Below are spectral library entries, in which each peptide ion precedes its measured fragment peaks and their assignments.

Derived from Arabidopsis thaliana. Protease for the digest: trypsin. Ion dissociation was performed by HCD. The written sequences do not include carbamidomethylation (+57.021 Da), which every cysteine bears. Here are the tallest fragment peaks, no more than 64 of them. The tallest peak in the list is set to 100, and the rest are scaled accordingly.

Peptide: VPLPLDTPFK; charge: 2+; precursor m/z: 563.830
	178.230,"100"
	817.444,"30" y7
	183.149,"15"
	178.211,"12"
	197.128,"10" b2
	391.234,"8" y3
	409.226,"7" y7^2
	169.133,"6" a2
	211.144,"5"
	178.201,"5"
	930.525,"4" y8
	230.961,"4"
	492.281,"4" y4
	607.306,"4" y5
	326.173,"3" int PLD
	129.102,"3" y1-H2O
	147.113,"2" y1
	1028.581,"2" y9 isotope
	427.218,"2" int PLDT
	249.958,"2"
	1027.574,"2" y9
	187.960,"2"
	110.071,"2"
	555.359,"2"
	120.080,"2" immonium F
	178.190,"2"
	696.351,"2"
	1036.594,"2"
	559.289,"2"
	130.085,"2" y1-NH3
	184.253,"1"
	189.957,"1"
	568.622,"1"
	175.119,"1"
	130.556,"1"
	152.633,"1"
Estimated probability: 99%

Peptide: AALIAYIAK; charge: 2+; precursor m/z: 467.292
	178.233,"100"
	348.192,"42" int IAY
	565.334,"42" y5
	218.149,"32" y2
	178.213,"30"
	115.086,"27" a2
	143.081,"24" b2
	199.180,"22"
	212.128,"21"
	678.417,"20" y6
	298.212,"20" int ALI
	235.107,"20"
	331.234,"19" y3
	136.075,"19" immonium Y
	147.112,"18" y1
	256.166,"16" b3
	129.102,"16" y1-H2O
	494.297,"14" y4
	185.128,"13"
	267.014,"11"
	157.133,"11"
	311.003,"11"
	227.176,"10"
	173.128,"10"
	120.080,"10"
	303.170,"10"
	433.104,"9"
	461.275,"9" int LIAY
	130.086,"9" y1-NH3
	207.112,"9"
	237.136,"9"
	175.119,"8"
	211.143,"8"
	433.281,"8"
	419.228,"7" int AYIA
	268.040,"6"
	187.960,"6"
	407.049,"6"
	169.133,"6"
	249.159,"6"
	201.123,"6" y2-NH3
	791.504,"6" y7
	178.202,"5"
	277.153,"5"
	200.139,"5" y2-H2O
	688.423,"5"
	238.026,"5"
	217.136,"5"
	261.124,"4"
	391.235,"4"
	250.028,"4"
	532.320,"4"
	143.093,"4"
	266.024,"4"
	110.071,"4"
	183.149,"4"
	285.063,"4"
	189.955,"3"
	543.236,"3"
	369.249,"3" b4
	687.420,"3"
	185.963,"3"
	168.962,"3"
	587.353,"3"
Estimated probability: 99%

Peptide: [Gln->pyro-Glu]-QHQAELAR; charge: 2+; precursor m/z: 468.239
	178.228,"100"
	110.071,"72" immonium H
	249.098,"49" b2
	221.103,"44" a2
	175.119,"32" y1
	559.319,"31" y5
	687.377,"28" y6
	799.430,"28"
	670.352,"18" y6-NH3
	613.367,"17"
	129.102,"17"
	684.404,"15"
	377.157,"13" b3
	488.281,"12" y4
	253.093,"12"
	359.240,"11" y3
	207.087,"10"
	260.114,"8"
	176.082,"7"
	753.421,"6"
	158.092,"6" y1-NH3
	266.124,"6" int HQ
	101.071,"6" immonium Q
	145.060,"5"
	229.130,"5" y2-NH3
	197.128,"5"
	781.425,"5"
	669.371,"5" y6-H2O
	147.113,"5"
	806.499,"5"
	136.076,"5"
	306.120,"4"
	246.156,"4" y2
	178.210,"4"
	577.240,"4" b5
	395.204,"4"
	459.728,"3" precursor-NH3^2
	130.086,"3"
	225.099,"3"
	212.012,"3"
	287.135,"3"
	112.087,"3" immonium R-NH3
	448.193,"3" b4
	400.220,"3"
	200.103,"3" int QA
	342.213,"3" y3-NH3
	166.061,"3"
	110.063,"3"
	169.132,"3"
	232.994,"3"
	141.102,"3"
	120.080,"3"
	185.965,"3"
	318.025,"3"
	288.984,"3"
	638.396,"3"
	170.957,"3"
	329.145,"3" int QAE
	115.086,"3"
	240.008,"3"
	199.071,"3"
	349.162,"3" a3
	250.132,"2"
	215.138,"2"
Estimated probability: 99%

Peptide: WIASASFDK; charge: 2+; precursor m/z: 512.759
	272.176,"100" a2
	725.345,"84" y7
	159.091,"63" immonium W
	255.149,"62"
	170.060,"50"
	178.230,"45"
	262.140,"33" y2
	654.309,"31" y6
	496.240,"29" y4
	200.143,"29"
	409.208,"28" y3
	838.428,"27" y8
	187.086,"24"
	227.154,"20"
	132.080,"19"
	567.276,"18" y5
	130.065,"16"
	147.113,"16" y1
	120.081,"15" immonium F
	129.102,"12" y1-H2O
	299.135,"12"
	159.076,"10" int AS
	212.102,"10" int ASA-H2O
	350.135,"9" int SFD
	300.171,"9" b2
	317.145,"9" int ASAS
	130.086,"9" y1-NH3
	707.336,"8" y7-H2O
	283.144,"8"
	326.186,"8"
	178.213,"8"
	141.102,"7"
	144.080,"7"
	226.119,"6"
	579.238,"6"
	244.129,"6" y2-H2O
	446.204,"5"
	428.193,"5"
	198.127,"5"
	421.171,"5" int ASFD
	235.108,"5" int SF
	228.097,"5" int SAS-H2O
	246.108,"5" int SAS
	488.319,"4"
	210.127,"4"
	263.103,"4" int FD
	178.202,"4"
	375.166,"4"
	230.113,"4" int ASA
	207.113,"4" int SF-CO
	357.156,"4"
	478.228,"4" y4-H2O
	508.204,"4"
	354.181,"3"
	110.071,"3"
	436.218,"3"
	175.119,"3"
	288.134,"3"
	820.425,"3" y8-H2O
	272.123,"3"
	288.203,"3"
	156.081,"3"
	255.180,"2"
	136.076,"2"
Estimated probability: 99%